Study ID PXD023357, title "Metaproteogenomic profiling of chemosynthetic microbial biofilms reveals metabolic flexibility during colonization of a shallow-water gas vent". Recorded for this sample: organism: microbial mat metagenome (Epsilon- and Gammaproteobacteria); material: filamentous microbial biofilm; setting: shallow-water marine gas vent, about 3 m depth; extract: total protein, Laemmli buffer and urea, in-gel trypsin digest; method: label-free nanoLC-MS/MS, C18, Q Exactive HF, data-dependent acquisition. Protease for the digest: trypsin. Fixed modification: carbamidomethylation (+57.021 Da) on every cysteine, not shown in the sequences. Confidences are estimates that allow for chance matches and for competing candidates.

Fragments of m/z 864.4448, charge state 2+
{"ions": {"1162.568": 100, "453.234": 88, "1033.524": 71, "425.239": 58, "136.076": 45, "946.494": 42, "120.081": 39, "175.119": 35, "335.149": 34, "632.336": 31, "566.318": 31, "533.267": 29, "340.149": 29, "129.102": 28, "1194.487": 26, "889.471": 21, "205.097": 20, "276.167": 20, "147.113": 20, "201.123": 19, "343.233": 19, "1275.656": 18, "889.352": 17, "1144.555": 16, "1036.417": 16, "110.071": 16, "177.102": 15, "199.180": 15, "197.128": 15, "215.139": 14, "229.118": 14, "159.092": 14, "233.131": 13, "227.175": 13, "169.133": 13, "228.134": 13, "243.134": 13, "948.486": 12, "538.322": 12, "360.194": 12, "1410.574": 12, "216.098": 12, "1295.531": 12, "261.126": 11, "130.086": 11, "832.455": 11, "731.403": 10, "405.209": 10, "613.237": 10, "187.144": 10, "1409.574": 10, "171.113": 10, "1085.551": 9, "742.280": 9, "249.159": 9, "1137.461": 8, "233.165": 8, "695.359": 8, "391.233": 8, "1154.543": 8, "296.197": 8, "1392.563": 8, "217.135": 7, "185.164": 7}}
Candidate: (pyro)-QIDLIESGGTVVQETR (99%)
Calculated mass: 1726.8737 Da; Precursor mass error: +0.8 ppm; Share of listed intensity explained: 59%; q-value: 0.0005; Residues whose order the peaks leave open: Q1-D3
Annotation:
175.119	y1
197.128	a2
199.180	internal LI-CO
201.123	internal TV
215.139	internal IE-CO
216.098	internal GGT
227.175	internal LI
228.134	internal VQ
229.118	internal ID
243.134	internal IE
276.167	y2
340.149	b3
405.209	y3
425.239	a4
453.234	b4
533.267	y4
538.322	a5
566.318	b5
632.336	y5
695.359	b6
731.403	y6
832.455	y7
889.471	y8
946.494	y9
1033.524	y10
1144.555	y11-H2O
1162.568	y11
1275.656	y12